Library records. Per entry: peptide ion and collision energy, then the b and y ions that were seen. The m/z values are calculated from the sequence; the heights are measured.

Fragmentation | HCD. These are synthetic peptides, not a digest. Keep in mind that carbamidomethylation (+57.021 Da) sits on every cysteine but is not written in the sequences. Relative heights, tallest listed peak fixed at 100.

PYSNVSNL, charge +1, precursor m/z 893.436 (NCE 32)
<peaks>
* 246.145;5 <y2>
* 261.123;58 <b2>
* 333.177;10 <y3>
* 348.155;49 <b3>
* 462.198;100 <b4>
* 561.267;76 <b5>
* 633.320;3 <y6>
* 648.299;15 <b6>
* 762.342;7 <b7>
</peaks>

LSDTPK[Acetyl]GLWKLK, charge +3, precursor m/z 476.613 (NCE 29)
<peaks>
* 147.113;8 <y1>
* 201.123;11 <b2>
* 260.197;9 <y2>
* 316.150;2 <b3>
* 388.292;5 <y3>
* 417.198;4 <b4>
* 457.795;3 <y7²⁺>
* 506.321;100 <y8²⁺>
* 556.845;42 <y9²⁺>
* 574.371;9 <y4>
* 614.358;20 <y10²⁺>
* 657.874;64 <y11²⁺>
* 687.455;3 <y5>
* 741.378;2 <b7>
* 744.477;21 <y6>
* 914.582;7 <y7>
* 1011.635;29 <y8>
* 1112.683;1 <y9>
* 1168.636;2 <b10>
</peaks>

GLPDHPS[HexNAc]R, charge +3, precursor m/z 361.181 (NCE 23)
<peaks>
* 171.113;50 <b2>
* 175.119;2 <y1>
* 281.645;1 <y3²⁺>
* 407.688;9 <y5²⁺>
* 456.215;100 <y6²⁺>
* 562.283;43 <y3>
* 699.342;14 <y4>
* 814.369;5 <y5>
</peaks>

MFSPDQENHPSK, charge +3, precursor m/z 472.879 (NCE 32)
<peaks>
* 147.113;14 <y1>
* 234.145;15 <y2>
* 279.116;21 <b2>
* 291.653;1 <y5²⁺>
* 331.198;71 <y3>
* 366.148;10 <b3>
* 420.204;6 <y7²⁺>
* 468.257;7 <y4>
* 477.717;12 <y8²⁺>
* 526.244;100 <y9²⁺>
* 569.760;35 <y10²⁺>
* 582.299;12 <y5>
* 643.294;2 <y11²⁺>
* 711.342;14 <y6>
* 839.401;14 <y7>
* 954.428;27 <y8>
* 1051.480;13 <y9>
</peaks>

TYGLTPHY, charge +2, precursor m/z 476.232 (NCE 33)
<peaks>
* 182.081;30 <y1>
* 265.118;18 <b2>
* 319.140;50 <y2>
* 322.140;10 <b3>
* 416.193;100 <y3>
* 517.241;11 <y4>
* 630.325;5 <y5>
* 687.346;65 <y6>
* 850.409;6 <y7>
</peaks>

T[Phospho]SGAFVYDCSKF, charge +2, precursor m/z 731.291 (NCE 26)
<peaks>
* 166.086;10 <y1>
* 269.053;10 <b2>
* 294.181;13 <y2>
* 326.075;11 <b3>
* 381.213;8 <y3>
* 397.112;6 <b4>
* 541.244;21 <y4>
* 568.758;3 <y9²⁺>
* 597.268;2 <y10²⁺>
* 640.784;1 <y11²⁺>
* 656.271;32 <y5>
* 819.334;100 <y6>
* 918.403;69 <y7>
* 1065.471;68 <y8>
* 1136.508;62 <y9>
* 1193.530;15 <y10>
* 1280.562;15 <y11>
</peaks>